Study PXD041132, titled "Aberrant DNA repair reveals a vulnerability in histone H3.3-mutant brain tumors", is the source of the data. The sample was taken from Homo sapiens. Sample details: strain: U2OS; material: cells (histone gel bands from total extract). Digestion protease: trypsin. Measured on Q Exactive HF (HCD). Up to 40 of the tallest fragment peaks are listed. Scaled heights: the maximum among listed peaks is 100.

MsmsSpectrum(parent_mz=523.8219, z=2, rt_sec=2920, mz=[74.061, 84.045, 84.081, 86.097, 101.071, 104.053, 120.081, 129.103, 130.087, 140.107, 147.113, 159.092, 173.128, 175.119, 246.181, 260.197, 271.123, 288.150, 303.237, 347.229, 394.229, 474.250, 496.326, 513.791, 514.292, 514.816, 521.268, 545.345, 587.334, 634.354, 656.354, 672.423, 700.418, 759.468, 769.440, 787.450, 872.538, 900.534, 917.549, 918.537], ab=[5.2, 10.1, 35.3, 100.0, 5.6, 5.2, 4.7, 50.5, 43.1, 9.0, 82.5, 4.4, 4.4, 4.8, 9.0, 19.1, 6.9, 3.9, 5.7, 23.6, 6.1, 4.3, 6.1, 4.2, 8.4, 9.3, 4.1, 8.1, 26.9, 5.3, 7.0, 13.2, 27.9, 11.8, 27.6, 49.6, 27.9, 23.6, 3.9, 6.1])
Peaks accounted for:
y1 +K 147.113
y2 +L 260.197
y3 +S 347.229
b2 +MR 288.150
b4 +SV 474.250
b5 +L 587.334
b6 +I 700.418
b7 +S 787.450
b7++ 394.229
b8 +L 900.534
y1-H2O 129.103
y1-NH3 130.087
b2-NH3 271.123
b7-H2O 769.440
a6 672.423
a8 872.538
precursor-H2O++ 514.816
imm K-NH3 84.081
imm L/I 86.097
imm M 104.053
Best hit: MRSVLISLK (prob. 0.99)
PTMs: none
Theoretical neutral mass: 1045.6318 Da
Intensity explained: 82%
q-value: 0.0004
Protein: Clathrin light chain A (CLTA, P09496)
Position in protein: 234-242
Species: Homo sapiens
Precursor neutral mass: 1045.629 Da
Residues the ladder does not order: M1-R2, S3-V4